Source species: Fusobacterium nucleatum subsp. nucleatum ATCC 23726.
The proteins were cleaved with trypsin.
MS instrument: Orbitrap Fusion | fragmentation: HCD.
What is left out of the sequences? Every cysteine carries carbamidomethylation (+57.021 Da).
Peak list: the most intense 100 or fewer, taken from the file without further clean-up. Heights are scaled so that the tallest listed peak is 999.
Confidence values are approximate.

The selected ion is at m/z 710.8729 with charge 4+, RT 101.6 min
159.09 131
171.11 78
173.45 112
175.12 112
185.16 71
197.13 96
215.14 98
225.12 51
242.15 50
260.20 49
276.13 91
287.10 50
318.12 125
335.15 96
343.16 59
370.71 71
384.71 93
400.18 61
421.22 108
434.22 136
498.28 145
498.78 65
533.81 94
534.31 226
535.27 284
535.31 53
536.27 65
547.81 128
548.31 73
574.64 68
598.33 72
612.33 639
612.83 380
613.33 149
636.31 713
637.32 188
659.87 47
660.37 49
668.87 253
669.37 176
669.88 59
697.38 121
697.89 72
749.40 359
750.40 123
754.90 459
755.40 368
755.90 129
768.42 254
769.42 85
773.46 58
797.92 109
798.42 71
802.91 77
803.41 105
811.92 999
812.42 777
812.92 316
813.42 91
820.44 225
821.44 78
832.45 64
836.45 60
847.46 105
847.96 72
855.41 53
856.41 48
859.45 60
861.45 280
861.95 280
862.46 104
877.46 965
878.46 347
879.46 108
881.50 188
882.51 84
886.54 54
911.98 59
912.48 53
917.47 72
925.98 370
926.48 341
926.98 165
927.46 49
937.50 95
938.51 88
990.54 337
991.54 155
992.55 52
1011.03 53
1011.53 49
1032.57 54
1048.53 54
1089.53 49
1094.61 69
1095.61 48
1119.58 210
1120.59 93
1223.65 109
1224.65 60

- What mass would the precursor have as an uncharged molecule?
  M = (m/z − 1.00728) × 4 = 2839.462 Da.

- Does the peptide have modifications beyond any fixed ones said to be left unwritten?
  None to report.

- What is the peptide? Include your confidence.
  1. TYRIPHIGGVEIGDNVEIGALTTVCR, 99%

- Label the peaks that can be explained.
  171.11 internal IG, 175.12 y1, 197.13 internal LT-H2O, 215.14 internal LT, 242.15 internal IGA, 287.10 internal GDN, 318.12 y2-NH3, 335.15 y2, 343.16 internal NVE, 384.71 b6++, 400.18 internal IGDN, 421.22 b3, 434.22 y3, 498.28 b9++, 498.78 b9++ M+1, 534.31 b4, 535.27 y4, 535.31 b4 M+1, 536.27 y4 M+1, 547.81 b10++, 548.31 b10++ M+1, 574.64 b16+++, 612.33 b11++, 612.83 b11++ M+1, 613.33 b11++ M+2, 636.31 y5, 637.32 y5 M+1, 659.87 b12-H2O++, 660.37 b12-H2O++ M+1, 668.87 b12++, 669.37 b12++ M+1, 669.88 b12++ M+2, 697.38 b13++, 697.89 b13++ M+1, 749.40 y6, 750.40 y6 M+1, 754.90 b14++, 755.40 b14++ M+1, 755.90 b14++ M+2, 768.42 b6, 769.42 b6 M+1, 802.91 b15-H2O++, 803.41 y7-NH3, 811.92 b15++, 812.42 b15++ M+1, 812.92 b15++ M+2, 813.42 b15++ M+3, 820.44 y7, 821.44 y7 M+1, 861.45 b16++, 861.95 b16++ M+1, 862.46 b16++ M+2, 877.46 y8, 878.46 y8 M+1, 879.46 y8 M+2, 881.50 b7, 882.51 b7 M+1, 917.47 b17-NH3++, 925.98 b17++, 926.48 b17++ M+1, 926.98 b17++ M+2, 990.54 y9, 991.54 y9 M+1, 992.55 y9 M+2, 1011.03 b19++, 1011.53 b19++ M+1, 1094.61 b10, 1095.61 b10 M+1, 1119.58 y10, 1120.59 y10 M+1, 1223.65 b11, 1224.65 b11 M+1

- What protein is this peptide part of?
  Putative UDP-3-O-[3-hydroxymyristoyl] glucosamine N-acyltransferase (lpxD2, D5RFG9), residues 181 to 206.

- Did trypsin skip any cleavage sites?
  n = 1; after R3.